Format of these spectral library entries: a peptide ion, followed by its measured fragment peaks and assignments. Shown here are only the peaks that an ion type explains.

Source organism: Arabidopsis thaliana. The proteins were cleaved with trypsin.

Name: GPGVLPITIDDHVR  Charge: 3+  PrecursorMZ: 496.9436
155.08 27 b2
157.10 5 int. GV
175.12 13 y1
183.15 45 int. LP-CO
187.14 6 int. IT-CO
211.14 25 int. LP
212.10 21 b3
215.14 3 int. IT
254.15 8 int. PGV
270.18 5 int. GVL
274.19 4 y2
283.18 38 a4
294.18 3 int. PIT-H2O
311.17 14 b4
312.19 10 int. PIT
321.16 3 y5++
324.23 3 int. LPI
367.24 7 int. PGVL
377.69 5 y6++
396.26 22 a5
406.24 5 b5-H2O
411.25 23 y3
424.26 12 b5
428.22 10 y7++
477.94 11 y13+++
484.76 7 y8++
490.94 4 parent-H2O+++
521.31 4 b6
524.28 12 y9-H2O++
526.27 21 y4
533.29 77 y9++
580.83 4 y10-H2O++
581.32 3 y10-NH3++
589.83 26 y10++
634.39 2 b7
641.30 45 y5
735.44 3 b8
754.38 33 y6
837.41 2 y7-H2O
855.43 100 y7
968.51 23 y8
1065.57 40 y9
Reliability: near certain

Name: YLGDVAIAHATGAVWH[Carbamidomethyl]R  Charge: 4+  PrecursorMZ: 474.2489
157.13 6 int. AI-CO
159.09 7 imm W
171.11 7 int. LG
173.06 12 int. GD
175.12 15 y1
181.11 7 int. AH-CO
185.13 4 int. AI
187.11 16 int. DV-CO
209.10 24 int. AH
215.10 4 int. DV
249.16 100 a2
269.63 4 y3-NH3++
272.12 20 int. GDV
277.15 17 b2
278.15 5 y3++
280.14 6 int. AHA
286.14 12 int. LGD
322.19 5 int. IAH
343.16 12 int. GDVA
369.20 14 y2
388.20 4 y10+++
393.22 9 int. AIAH
449.57 7 y12+++
477.75 7 y8++
482.60 5 y13+++
482.93 7 y13+++ 13C
537.27 9 y9-H2O++
539.95 7 y15+++
540.28 8 y15+++ 13C
546.28 37 y9++
555.28 30 y3
572.79 4 y10-H2O++
573.29 5 y10-H2O++ 13C
581.80 41 y10++
638.34 32 y11++
654.35 8 y4
664.85 5 y12-H2O++
665.35 9 y12-NH3++
673.86 77 y12++
674.36 77 y12++ 13C
723.39 15 y13++
723.89 16 y13++ 13C
725.38 9 y5
780.91 6 y14++
781.40 8 y14++ 13C
782.40 19 y6
809.41 15 y15++
809.91 17 y15++ 13C
883.45 35 y7
936.48 5 y8-H2O
954.49 42 y8
1091.54 9 y9
1162.58 7 y10
Reliability: very likely